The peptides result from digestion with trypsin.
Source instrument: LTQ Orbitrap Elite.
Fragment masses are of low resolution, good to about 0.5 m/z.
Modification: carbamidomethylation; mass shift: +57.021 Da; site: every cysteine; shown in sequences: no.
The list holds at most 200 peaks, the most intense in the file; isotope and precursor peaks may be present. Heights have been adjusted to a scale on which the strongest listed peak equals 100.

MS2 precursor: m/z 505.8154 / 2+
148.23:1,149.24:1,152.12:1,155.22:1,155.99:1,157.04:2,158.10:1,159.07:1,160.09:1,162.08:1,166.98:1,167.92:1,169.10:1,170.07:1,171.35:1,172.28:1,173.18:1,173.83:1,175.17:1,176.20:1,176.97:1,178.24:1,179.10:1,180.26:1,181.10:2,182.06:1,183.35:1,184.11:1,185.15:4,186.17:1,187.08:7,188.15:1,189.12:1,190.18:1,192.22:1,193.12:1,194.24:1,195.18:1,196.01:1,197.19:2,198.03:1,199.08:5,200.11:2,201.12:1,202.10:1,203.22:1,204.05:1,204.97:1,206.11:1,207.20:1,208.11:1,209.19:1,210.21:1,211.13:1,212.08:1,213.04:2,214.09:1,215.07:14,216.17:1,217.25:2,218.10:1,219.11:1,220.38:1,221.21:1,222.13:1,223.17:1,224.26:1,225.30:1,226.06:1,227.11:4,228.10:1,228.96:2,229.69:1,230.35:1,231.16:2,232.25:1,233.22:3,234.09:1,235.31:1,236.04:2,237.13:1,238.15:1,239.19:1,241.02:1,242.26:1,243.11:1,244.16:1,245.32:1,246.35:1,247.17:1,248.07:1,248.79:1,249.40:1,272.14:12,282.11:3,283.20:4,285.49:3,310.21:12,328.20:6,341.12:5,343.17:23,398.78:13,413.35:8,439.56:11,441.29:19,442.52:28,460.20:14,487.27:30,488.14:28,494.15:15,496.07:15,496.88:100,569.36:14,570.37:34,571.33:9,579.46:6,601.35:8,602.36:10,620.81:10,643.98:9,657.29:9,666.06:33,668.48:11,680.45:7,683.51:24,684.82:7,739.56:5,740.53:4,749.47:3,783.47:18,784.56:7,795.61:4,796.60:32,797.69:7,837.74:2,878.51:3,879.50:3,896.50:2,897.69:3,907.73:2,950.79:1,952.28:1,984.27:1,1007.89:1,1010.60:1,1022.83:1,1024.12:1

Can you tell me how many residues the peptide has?
9 residues in total.

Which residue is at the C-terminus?
Arginine (R)

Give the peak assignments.
185.15: y1 +R[+10.0083]
272.14: y2 +S
343.17: y3 +A
570.37: y5 +QV
683.51: y6 +L
796.60: y7 +L
398.78: y7++
897.69: y8 +T
215.07: b2 +LT
328.20: b3 +L
441.29: b4 +L
569.36: b5 +Q
668.48: b6 +V
739.56: b7 +A
879.50: y8-H2O
197.19: b2-H2O
310.21: b3-H2O
187.08: a2
413.35: a4
496.88: parent-H2O++
571.33: y5 13C
797.69: y7 13C

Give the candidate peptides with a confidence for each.
  LTLLQVASR[+10.0083] (confidence 99%)

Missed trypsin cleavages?
No missed sites.

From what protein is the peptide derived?
Chromosome-associated kinesin KIF4A (KIF4A, O95239), residues 994 to 1002.